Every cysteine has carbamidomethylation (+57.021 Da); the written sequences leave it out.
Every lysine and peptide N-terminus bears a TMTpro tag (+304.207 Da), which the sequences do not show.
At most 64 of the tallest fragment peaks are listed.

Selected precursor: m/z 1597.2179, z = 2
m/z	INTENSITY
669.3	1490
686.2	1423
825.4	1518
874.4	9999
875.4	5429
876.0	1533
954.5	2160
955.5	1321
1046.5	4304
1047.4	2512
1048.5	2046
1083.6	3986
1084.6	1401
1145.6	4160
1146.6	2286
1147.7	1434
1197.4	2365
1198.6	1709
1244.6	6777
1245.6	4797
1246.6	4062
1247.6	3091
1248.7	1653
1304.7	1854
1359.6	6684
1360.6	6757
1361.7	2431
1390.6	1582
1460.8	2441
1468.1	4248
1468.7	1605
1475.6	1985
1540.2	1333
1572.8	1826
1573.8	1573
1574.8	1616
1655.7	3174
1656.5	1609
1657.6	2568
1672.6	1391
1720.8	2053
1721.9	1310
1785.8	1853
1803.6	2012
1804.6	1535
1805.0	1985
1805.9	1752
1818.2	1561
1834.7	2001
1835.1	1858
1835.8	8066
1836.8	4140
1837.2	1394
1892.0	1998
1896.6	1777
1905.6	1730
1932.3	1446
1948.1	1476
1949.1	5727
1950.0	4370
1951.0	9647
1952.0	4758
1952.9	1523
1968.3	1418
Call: EVYEEEYGSSLEDDVVGDTSGYYQR [strong]
PTMs: only the fixed ones | Formula: C132[13C]7H202N30[15N]2O54 | Calculated monoisotopic mass: 3192.4220 Da | Precursor error: -0.2 ppm | Explained intensity: 40% | Bonds covered: 10 of 24 | Observed mass: 3192.421 Da
Marked peaks:
669.3 → y5-NH3+
686.2 → y5+
825.4 → b4+
874.4 → y7+
875.4 → y7+ isotope
954.5 → b5+
955.5 → b5+ isotope
1046.5 → y9+
1047.4 → y9+ isotope
1083.6 → b6+
1084.6 → b6+ isotope
1145.6 → y10+
1146.6 → y10+ isotope
1244.6 → y11+
1245.6 → y11+ isotope
1359.6 → y12+
1360.6 → y12+ isotope
1390.6 → b9+
1572.8 → b11-H2O+
1573.8 → b11-H2O+ isotope
1785.8 → y16-H2O+

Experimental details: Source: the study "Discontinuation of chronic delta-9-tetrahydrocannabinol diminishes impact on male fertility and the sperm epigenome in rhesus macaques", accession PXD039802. Origin (species): Macaca mulatta. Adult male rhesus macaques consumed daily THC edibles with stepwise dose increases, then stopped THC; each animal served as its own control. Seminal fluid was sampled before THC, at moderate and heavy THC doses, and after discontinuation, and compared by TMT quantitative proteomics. Sample details: run type: fraction series; material: seminal fluid; mixed conditions: pre-THC, moderate THC, heavy THC and post-discontinuation samples plus pooled reference. Proteins were cut into peptides with trypsin. The data come from Orbitrap Fusion. Fragment tolerance: 0.5 m/z.